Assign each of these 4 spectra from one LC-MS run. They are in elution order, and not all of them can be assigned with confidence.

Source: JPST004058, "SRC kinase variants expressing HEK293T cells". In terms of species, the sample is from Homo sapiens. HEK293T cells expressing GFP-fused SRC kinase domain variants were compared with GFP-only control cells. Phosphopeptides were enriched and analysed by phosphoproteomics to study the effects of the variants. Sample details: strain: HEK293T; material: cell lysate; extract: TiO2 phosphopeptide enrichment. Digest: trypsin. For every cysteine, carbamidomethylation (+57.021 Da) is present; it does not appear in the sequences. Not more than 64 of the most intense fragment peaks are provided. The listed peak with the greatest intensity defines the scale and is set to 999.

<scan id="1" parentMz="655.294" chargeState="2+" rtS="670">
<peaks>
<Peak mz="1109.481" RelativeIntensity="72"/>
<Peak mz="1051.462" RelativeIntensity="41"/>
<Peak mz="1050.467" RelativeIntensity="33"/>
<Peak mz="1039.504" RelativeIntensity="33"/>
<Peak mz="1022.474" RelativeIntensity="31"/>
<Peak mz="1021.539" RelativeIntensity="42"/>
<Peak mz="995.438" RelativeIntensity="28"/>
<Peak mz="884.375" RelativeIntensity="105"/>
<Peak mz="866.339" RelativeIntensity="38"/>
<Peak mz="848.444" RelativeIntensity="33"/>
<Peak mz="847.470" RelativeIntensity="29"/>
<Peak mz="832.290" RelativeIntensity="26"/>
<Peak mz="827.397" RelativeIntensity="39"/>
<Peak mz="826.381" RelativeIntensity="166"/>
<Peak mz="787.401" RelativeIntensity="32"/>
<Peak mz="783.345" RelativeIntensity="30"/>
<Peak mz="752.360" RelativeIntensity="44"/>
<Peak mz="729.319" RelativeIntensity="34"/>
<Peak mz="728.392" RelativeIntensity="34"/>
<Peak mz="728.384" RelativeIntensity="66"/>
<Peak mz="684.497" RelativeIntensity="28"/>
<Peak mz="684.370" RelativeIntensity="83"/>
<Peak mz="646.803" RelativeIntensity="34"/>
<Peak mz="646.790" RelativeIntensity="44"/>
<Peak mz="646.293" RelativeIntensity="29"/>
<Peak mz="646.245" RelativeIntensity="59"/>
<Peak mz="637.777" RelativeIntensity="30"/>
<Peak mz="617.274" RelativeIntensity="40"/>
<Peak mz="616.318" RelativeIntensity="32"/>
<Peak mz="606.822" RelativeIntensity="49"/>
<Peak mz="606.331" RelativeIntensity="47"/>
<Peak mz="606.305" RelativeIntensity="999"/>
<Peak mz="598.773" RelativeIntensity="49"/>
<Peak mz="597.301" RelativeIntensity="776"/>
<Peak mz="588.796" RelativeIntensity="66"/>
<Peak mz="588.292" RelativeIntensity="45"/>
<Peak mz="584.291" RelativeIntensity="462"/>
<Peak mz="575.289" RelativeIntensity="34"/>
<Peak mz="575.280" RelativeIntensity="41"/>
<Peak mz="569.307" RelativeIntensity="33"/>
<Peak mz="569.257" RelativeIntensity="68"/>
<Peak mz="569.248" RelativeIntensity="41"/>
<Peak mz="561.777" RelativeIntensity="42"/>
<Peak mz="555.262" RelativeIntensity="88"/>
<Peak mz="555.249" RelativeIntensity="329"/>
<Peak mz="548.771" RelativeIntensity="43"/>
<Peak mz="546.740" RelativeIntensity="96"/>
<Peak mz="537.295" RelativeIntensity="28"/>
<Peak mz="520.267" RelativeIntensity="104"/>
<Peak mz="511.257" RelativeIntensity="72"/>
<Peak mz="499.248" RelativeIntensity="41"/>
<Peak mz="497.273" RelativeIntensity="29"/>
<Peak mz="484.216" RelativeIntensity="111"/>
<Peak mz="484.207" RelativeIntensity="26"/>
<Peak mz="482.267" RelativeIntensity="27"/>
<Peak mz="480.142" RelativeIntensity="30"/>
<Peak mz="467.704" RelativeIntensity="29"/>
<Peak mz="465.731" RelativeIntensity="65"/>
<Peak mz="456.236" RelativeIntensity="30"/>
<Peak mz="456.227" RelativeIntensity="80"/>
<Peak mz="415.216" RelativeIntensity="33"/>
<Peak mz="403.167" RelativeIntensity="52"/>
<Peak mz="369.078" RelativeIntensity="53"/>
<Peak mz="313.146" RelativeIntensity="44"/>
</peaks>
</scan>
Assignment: ATSSHPNSTS[+79.9663]LK
Assignment confidence: unlikely
Could also be: ATSSHPNS[+79.9663]TSLK, unlikely; ATSSHPNST[+79.9663]SLK, unlikely
These differ only in where the modification sits.
Fragment assignments, assuming the first: 729.319 is y6, 826.381 is y7, 1050.467 is y9, 569.248 is y10++, 484.216 is b5, 728.392 is y7-H3PO4, 1039.504 is y10-H3PO4, 520.267 is y10-H3PO4++, 606.305 is precursor-H3PO4++, 646.293 is precursor-H2O++, 646.790 is precursor-NH3++, 1051.462 is y9 iso1

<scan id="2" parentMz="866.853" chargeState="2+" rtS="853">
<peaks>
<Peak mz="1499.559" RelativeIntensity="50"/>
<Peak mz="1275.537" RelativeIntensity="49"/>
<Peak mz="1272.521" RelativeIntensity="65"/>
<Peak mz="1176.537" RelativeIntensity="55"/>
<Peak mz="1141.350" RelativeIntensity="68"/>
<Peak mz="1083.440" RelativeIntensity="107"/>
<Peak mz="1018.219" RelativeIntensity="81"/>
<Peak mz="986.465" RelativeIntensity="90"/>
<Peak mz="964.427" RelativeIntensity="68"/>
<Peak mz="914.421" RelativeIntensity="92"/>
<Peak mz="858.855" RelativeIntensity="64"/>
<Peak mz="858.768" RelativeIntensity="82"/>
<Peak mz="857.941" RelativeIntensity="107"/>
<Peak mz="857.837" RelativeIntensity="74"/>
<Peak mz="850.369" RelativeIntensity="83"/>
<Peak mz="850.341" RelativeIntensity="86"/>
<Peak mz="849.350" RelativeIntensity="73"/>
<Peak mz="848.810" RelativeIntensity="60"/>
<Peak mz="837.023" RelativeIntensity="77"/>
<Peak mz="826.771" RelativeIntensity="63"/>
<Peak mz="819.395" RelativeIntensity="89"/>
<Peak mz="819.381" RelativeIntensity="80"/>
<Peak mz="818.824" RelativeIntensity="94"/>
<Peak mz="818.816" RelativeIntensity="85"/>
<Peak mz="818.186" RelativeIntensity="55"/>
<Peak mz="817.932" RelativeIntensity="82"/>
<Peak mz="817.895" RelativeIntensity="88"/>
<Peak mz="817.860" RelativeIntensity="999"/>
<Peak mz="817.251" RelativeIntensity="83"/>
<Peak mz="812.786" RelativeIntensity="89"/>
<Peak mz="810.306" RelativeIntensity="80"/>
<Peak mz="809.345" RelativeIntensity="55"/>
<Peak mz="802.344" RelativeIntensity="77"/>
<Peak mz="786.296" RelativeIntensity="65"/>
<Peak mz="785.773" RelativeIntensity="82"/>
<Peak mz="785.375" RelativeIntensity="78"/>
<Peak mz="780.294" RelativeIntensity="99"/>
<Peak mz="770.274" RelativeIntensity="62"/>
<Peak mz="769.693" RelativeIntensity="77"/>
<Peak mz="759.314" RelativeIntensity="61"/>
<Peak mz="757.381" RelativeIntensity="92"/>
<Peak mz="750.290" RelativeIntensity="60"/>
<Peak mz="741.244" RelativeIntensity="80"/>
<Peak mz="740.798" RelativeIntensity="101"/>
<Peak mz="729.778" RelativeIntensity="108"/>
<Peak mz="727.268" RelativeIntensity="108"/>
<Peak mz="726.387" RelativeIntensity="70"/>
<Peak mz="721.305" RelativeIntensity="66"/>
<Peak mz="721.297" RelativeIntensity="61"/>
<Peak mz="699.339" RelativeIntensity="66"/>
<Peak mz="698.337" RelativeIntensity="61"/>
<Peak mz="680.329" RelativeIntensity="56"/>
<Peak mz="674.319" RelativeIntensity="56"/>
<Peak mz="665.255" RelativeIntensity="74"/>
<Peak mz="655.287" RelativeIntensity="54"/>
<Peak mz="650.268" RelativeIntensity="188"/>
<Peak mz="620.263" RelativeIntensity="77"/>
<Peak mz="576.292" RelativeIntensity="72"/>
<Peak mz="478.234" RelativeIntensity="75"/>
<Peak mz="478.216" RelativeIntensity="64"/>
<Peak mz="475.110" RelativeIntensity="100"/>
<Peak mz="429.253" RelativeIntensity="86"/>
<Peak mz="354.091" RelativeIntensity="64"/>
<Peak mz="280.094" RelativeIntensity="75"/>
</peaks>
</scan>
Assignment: SERTES[+79.9663]LEAGDDESK
Assignment confidence: possible
Could also be: S[+79.9663]ERTESLEAGDDESK, unlikely; SERT[+79.9663]ESLEAGDDESK, unlikely
These differ only in where the modification sits.
Fragment assignments, assuming the first: 478.216 is y4, 650.268 is y6, 721.297 is y7, 850.341 is y8, 770.274 is b6, 1083.440 is b9, 1499.559 is b13, 750.290 is b13++, 785.375 is b7-H3PO4, 914.421 is b8-H3PO4, 1272.521 is b12-H3PO4, 817.860 is precursor-H3PO4++, 857.837 is precursor-H2O++

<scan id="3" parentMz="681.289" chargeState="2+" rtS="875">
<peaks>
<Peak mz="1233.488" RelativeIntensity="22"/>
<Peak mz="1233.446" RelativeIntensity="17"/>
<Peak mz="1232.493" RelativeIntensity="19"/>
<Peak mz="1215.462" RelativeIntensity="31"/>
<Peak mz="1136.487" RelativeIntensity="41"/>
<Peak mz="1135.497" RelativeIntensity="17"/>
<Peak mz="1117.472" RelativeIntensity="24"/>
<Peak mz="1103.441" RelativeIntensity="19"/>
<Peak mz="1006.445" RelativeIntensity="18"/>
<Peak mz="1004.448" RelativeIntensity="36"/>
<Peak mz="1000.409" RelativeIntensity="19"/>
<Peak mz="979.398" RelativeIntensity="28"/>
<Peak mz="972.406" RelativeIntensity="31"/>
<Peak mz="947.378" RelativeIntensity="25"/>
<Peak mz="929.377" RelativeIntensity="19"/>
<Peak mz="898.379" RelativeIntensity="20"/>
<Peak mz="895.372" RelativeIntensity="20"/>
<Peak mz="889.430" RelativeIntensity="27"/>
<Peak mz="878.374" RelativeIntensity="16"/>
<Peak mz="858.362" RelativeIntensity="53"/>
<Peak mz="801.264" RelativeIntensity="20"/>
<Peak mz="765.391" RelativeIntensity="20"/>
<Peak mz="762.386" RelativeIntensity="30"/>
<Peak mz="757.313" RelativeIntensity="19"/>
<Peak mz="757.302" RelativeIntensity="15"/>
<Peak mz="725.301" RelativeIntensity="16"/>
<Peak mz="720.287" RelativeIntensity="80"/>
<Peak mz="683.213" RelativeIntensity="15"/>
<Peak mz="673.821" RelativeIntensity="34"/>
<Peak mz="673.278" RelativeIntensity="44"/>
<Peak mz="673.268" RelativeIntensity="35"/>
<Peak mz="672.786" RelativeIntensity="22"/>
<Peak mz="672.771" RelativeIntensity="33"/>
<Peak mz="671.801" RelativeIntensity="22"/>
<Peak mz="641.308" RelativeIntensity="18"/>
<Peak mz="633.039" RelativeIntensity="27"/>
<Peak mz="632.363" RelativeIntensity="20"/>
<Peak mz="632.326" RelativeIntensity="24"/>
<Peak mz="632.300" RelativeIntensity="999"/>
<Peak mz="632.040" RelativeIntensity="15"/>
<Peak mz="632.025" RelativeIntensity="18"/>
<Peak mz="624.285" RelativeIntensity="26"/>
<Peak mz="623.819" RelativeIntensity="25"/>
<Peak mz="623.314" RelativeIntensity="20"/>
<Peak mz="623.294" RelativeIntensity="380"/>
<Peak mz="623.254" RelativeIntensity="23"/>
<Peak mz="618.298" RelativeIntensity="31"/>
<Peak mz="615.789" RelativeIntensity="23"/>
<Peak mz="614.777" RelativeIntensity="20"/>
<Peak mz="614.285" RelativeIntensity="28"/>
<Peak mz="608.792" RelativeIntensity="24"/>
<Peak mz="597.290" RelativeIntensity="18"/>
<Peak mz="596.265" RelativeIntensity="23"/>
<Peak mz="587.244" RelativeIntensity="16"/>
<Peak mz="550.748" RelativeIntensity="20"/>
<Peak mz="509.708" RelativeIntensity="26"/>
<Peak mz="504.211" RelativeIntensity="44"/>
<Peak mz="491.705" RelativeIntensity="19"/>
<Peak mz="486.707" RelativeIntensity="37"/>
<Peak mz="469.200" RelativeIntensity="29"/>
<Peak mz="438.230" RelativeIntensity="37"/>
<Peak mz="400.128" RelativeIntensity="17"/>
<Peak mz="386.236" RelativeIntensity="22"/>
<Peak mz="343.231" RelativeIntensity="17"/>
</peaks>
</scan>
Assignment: KMDETDASS[+79.9663]AVK
Assignment confidence: likely
Could also be: KMDETDAS[+79.9663]SAVK, unlikely
These differ only in where the modification sits.
Fragment assignments, assuming the first: 757.313 is y7, 858.362 is y8, 504.211 is b4, 720.287 is b6, 1215.462 is b11, 386.236 is y4-H3PO4, 889.430 is y9-H3PO4, 1004.448 is y10-H3PO4, 1135.497 is y11-H3PO4, 947.378 is b9-H3PO4, 509.708 is b10-H3PO4++, 632.300 is precursor-H3PO4++, 672.771 is precursor-NH3++, 673.268 is precursor-NH3++ iso1, 673.278 is precursor-NH3++ iso1

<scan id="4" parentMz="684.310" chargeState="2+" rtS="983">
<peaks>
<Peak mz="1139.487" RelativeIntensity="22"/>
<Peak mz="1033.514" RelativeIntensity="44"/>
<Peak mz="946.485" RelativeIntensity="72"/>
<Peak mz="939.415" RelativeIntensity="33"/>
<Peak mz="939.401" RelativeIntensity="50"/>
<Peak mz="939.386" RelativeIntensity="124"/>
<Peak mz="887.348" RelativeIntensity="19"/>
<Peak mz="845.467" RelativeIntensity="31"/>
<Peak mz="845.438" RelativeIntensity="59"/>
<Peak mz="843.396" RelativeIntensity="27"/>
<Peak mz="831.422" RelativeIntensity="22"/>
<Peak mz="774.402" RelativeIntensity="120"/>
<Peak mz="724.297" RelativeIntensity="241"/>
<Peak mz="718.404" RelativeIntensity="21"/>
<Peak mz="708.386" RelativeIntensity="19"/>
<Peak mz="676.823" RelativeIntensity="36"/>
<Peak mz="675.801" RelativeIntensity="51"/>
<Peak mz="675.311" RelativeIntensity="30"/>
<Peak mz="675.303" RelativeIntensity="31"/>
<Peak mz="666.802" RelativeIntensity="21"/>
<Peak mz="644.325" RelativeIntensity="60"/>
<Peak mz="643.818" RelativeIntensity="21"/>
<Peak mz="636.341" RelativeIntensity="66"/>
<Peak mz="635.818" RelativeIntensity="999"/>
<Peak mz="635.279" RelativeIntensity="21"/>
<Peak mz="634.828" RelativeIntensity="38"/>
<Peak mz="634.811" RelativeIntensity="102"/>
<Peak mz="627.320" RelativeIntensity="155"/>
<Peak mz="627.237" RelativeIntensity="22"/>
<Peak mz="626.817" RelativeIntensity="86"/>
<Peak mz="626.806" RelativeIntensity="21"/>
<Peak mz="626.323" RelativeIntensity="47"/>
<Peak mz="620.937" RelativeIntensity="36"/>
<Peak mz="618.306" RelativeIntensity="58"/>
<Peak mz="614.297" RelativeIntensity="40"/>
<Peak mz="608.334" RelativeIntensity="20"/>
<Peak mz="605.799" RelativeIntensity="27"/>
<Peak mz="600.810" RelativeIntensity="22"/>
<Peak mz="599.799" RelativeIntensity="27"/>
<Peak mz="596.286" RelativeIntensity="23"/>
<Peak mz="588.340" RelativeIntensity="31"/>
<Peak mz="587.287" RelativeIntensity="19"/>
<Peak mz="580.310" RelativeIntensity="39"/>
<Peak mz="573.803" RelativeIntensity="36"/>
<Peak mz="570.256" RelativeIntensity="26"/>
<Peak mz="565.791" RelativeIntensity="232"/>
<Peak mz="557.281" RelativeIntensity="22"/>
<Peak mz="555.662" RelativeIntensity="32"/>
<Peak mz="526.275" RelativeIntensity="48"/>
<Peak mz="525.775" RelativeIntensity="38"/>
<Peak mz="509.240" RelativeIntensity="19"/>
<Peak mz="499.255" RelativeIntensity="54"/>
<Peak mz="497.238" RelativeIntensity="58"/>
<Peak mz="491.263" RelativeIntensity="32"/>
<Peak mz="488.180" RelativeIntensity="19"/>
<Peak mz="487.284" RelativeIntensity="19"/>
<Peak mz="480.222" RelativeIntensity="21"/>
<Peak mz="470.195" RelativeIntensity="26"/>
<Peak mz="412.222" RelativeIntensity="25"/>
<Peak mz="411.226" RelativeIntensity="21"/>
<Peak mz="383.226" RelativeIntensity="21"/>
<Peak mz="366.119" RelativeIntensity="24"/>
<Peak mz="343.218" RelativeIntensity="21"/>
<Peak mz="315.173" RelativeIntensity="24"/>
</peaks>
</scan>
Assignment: VETVSQPSES[+79.9663]PK
Assignment confidence: likely
Could also be: VETVSQPS[+79.9663]ESPK, unlikely
These differ only in where the modification sits.
Fragment assignments, assuming the first: 627.237 is y5, 724.297 is y6, 939.386 is y8, 470.195 is y8++, 1139.487 is y10, 570.256 is y10++, 644.325 is b6, 411.226 is b4-H2O, 626.323 is b6-H2O, 675.303 is precursor-H2O++, 675.801 is precursor-NH3++